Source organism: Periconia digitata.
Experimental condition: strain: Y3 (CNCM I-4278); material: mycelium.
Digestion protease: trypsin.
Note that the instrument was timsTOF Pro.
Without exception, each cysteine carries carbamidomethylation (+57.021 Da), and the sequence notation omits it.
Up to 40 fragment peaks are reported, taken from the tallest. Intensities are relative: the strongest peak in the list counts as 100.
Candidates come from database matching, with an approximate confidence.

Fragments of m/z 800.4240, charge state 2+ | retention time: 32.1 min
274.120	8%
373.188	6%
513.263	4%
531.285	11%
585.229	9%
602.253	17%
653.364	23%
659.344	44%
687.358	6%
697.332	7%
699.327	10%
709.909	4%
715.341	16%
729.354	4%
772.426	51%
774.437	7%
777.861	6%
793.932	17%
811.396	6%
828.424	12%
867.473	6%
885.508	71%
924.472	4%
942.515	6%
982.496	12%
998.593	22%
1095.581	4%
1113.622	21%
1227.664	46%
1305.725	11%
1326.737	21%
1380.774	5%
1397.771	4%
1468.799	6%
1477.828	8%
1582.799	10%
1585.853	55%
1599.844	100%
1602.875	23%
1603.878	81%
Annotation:
531.29: y4+
659.34: y5+ +Q
772.43: y6+ +I
885.51: y7+ +I
998.59: y8+ +I
1113.62: y9+ +D
1227.66: y10+ +N
1326.74: y11+ +V
1397.77: y12+ +A
1468.80: y13+ +A
274.12: b3+ +MAA
373.19: b4+ +V
602.25: b6+ +ND
715.34: b7+ +I
828.42: b8+ +I
585.23: b6-NH3+
697.33: b7-H2O+
811.40: b8-NH3+
924.47: b9-NH3+
1599.84: precursor+
Sequences that fit:
1) MAAVNDIIIQENLR: 99%
Modifications: none | Precursor error: -7.2 ppm | Cleavages seen: 10 of 13 | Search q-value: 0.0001 | Protein: G protein alpha subunit AGA1 (PDIGIT_LOCUS14139, A0A9W4URE7) | Measured neutral mass: 1598.833 Da | Residues whose order the peaks leave open: E11-R14